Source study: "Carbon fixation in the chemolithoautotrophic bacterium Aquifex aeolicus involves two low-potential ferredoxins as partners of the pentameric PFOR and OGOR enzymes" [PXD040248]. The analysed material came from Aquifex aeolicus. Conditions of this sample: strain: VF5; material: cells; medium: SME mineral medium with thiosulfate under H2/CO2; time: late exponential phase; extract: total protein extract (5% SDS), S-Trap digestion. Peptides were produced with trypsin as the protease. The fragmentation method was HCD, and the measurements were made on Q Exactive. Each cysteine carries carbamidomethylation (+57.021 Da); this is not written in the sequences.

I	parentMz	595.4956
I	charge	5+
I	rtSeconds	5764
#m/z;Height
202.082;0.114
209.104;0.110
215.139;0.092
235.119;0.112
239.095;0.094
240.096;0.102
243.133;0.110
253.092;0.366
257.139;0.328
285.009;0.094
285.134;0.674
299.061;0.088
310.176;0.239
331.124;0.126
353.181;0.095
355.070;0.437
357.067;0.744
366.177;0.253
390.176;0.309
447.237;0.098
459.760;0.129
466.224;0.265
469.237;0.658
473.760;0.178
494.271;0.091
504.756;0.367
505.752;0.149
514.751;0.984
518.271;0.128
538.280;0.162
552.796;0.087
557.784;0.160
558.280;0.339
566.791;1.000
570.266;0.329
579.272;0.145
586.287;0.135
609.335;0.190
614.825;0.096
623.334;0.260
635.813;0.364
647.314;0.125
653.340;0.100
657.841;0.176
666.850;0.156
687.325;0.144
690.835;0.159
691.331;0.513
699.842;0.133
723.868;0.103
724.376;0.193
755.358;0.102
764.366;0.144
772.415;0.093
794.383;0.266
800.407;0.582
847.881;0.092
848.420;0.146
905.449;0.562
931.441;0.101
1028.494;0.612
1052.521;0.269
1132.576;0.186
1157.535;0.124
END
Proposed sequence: DHLKPQNLEGISNEQIEPHFEAHYK 99%
PTMs: none
Formula: C132H197N37O42
Calculated mass: 2972.4417 Da
Explained intensity: 63%
Cleavages seen: 19 of 24
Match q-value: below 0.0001
Protein match: Superoxide dismutase [Fe] (sodB, O67470)
Fragment assignments:
  566.791 b10++
  514.751 y8++
  285.134 internal HF
  1028.494 y8
  691.331 y11-NH3++
  253.092 b2
  635.813 y10++
  558.280 b10-NH3++
  570.266 y9-H2O++
  257.139 internal HF-CO
  794.383 y6
  466.224 y7++
  623.334 b11++
  366.177 b3
  310.176 y2
  1132.576 b10
  473.760 b8++
  657.841 b12-H2O++
  538.280 b9++
  557.784 b10-H2O++
  690.835 y11-H2O++
  666.850 b12++
  579.272 y9++
  764.366 y12++
  699.842 y11++
  518.271 y4
  331.124 internal SNE
  647.314 y5
  1157.535 y9
  202.082 internal SN
  235.119 internal PH
  243.133 internal LE
  209.104 internal AH
  723.868 b13++
  755.358 y12-H2O++
  931.441 y7
  447.237 y3
  614.825 b11-NH3++
  215.139 internal LE-CO
  494.271 b4